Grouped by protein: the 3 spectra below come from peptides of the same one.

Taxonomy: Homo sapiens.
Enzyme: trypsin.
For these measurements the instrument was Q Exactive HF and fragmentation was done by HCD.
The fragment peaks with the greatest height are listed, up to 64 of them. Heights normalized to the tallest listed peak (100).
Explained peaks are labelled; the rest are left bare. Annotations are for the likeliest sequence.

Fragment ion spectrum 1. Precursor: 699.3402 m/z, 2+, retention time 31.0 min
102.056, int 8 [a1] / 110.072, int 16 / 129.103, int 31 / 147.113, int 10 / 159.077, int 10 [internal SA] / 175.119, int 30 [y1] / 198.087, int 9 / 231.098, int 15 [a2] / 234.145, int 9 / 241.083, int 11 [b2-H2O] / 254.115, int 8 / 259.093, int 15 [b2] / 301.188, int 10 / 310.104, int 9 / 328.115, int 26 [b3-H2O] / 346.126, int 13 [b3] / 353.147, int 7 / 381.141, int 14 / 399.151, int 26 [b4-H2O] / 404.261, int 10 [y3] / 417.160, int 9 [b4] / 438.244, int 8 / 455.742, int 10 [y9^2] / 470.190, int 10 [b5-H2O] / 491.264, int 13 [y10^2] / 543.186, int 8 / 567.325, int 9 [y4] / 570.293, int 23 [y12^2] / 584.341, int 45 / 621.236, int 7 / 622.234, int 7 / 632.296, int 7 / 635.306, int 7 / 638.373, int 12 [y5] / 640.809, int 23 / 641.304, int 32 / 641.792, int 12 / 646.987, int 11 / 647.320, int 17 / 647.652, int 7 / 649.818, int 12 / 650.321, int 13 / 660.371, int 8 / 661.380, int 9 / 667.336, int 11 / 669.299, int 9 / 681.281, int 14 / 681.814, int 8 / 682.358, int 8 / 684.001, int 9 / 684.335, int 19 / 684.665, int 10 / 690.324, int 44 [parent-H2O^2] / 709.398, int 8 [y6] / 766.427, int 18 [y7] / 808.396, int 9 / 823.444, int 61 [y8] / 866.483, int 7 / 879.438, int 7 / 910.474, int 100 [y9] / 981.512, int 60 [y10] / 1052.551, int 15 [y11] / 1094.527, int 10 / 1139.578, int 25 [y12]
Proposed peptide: EESAASGGAAYTKR (0.99)

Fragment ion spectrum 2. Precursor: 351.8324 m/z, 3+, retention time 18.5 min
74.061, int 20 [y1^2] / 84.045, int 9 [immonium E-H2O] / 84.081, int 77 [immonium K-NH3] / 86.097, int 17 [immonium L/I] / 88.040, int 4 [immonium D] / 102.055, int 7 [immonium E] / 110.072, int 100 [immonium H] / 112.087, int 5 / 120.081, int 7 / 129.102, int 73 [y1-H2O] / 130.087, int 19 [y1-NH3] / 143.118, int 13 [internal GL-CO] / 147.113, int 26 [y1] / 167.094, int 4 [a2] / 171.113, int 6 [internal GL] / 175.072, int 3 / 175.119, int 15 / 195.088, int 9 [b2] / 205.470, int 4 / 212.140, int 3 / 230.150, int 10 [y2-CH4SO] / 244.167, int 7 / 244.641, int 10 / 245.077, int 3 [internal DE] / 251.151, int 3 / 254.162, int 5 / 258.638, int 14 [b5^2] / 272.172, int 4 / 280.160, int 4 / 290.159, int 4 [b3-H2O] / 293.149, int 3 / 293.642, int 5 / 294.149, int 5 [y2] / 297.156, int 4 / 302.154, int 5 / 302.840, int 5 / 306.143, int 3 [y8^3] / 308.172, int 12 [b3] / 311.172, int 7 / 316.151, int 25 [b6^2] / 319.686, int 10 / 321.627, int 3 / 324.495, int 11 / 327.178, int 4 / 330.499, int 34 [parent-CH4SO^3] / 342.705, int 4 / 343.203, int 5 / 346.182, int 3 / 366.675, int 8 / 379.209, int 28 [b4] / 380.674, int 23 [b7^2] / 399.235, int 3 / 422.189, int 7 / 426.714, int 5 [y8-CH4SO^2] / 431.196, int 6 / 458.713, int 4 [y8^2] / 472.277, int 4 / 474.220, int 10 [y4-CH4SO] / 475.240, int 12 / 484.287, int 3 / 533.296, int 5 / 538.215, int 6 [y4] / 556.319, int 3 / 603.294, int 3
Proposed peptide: HGLAHDEM[+15.9949]K (0.99)

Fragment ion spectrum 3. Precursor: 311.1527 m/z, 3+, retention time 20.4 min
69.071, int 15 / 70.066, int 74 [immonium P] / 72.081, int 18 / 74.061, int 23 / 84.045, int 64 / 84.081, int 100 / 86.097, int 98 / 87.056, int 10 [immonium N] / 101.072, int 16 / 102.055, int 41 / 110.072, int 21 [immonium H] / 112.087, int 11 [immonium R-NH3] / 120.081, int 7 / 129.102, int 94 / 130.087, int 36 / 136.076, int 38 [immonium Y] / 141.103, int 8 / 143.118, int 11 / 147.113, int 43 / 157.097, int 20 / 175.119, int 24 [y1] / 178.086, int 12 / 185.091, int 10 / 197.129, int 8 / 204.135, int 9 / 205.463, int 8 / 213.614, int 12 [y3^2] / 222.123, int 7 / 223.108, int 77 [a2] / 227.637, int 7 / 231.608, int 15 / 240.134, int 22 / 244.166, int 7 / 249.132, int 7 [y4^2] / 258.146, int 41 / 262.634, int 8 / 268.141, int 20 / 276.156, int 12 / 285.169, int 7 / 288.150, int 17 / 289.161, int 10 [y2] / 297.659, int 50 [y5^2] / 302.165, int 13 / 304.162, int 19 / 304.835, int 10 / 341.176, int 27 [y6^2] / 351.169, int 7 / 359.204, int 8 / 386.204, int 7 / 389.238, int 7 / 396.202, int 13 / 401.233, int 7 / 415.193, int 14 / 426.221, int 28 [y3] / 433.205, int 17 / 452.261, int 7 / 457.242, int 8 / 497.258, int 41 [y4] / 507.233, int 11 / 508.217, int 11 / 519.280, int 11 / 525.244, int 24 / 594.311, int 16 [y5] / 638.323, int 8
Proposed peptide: SYSPAHNR (0.99)

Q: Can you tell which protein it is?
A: Thyroid hormone receptor-associated protein 3 (THRAP3, Q9Y2W1).

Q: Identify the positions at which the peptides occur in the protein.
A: SYSPAHNR (53-60), EESAASGGAAYTKR (334-347), HGLAHDEMK (689-697).

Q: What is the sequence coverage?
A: The covered part amounts to 31 of 955 residues (3%).